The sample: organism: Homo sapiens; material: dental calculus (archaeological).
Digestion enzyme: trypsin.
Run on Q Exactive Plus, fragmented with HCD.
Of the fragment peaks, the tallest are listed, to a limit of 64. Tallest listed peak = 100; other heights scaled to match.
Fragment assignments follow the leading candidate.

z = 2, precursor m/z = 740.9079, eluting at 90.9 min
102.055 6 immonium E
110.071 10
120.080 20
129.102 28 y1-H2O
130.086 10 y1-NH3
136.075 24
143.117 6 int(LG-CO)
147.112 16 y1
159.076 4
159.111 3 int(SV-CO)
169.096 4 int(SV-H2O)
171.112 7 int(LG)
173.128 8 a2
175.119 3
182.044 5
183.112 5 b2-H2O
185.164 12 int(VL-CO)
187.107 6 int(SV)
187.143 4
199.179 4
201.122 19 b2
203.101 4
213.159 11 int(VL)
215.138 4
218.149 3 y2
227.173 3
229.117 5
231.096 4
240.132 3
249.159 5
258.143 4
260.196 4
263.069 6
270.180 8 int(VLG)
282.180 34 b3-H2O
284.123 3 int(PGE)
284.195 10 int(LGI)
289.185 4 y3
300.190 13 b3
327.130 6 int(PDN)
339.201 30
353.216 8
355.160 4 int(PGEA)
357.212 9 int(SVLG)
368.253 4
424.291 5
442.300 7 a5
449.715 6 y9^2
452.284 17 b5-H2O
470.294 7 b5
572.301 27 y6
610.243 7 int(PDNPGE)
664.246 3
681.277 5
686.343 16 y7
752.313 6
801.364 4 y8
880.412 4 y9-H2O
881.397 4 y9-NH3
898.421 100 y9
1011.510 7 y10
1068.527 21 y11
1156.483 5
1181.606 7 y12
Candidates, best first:
1) LSVLGIPDNPGEAAK (90%)
Modified residues: none
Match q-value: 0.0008
Order not shown by the fragments: L1-S2, P10-E12